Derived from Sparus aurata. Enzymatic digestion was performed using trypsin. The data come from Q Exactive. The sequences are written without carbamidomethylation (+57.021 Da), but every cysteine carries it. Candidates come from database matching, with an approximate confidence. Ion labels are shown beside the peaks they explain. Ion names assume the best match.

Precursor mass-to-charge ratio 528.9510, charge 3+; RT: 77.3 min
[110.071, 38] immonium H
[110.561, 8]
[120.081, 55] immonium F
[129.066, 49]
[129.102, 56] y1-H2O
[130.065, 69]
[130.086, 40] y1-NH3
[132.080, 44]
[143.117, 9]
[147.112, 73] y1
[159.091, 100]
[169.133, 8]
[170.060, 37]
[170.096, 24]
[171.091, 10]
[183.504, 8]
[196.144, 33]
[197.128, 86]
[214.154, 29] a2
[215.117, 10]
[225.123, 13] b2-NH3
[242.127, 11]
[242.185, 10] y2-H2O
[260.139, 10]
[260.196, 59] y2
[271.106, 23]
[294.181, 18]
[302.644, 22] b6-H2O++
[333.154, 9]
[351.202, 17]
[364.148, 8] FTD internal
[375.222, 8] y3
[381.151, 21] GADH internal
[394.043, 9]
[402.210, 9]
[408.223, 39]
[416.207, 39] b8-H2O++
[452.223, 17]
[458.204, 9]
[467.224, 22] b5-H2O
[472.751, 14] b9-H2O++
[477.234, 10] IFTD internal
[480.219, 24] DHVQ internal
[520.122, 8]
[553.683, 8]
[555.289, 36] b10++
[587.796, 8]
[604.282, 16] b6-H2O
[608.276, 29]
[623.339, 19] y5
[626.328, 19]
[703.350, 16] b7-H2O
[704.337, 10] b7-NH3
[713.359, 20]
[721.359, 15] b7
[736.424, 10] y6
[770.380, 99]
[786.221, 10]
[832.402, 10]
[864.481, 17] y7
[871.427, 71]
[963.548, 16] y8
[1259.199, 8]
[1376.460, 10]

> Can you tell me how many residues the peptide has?
Length: 14 residues.

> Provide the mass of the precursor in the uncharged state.
1583.831 Da, found by subtracting 1.00728 from the m/z and multiplying the difference by 3.

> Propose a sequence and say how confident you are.
QIGADHVQIFTDIK
Confidence: confident, 99%

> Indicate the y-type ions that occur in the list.
y1, y2, y3, y5, y6, y7 and y8.

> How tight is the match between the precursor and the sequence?
Computed m/z 528.9509, giving +0.3 ppm error.

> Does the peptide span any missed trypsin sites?
Missed sites: 0.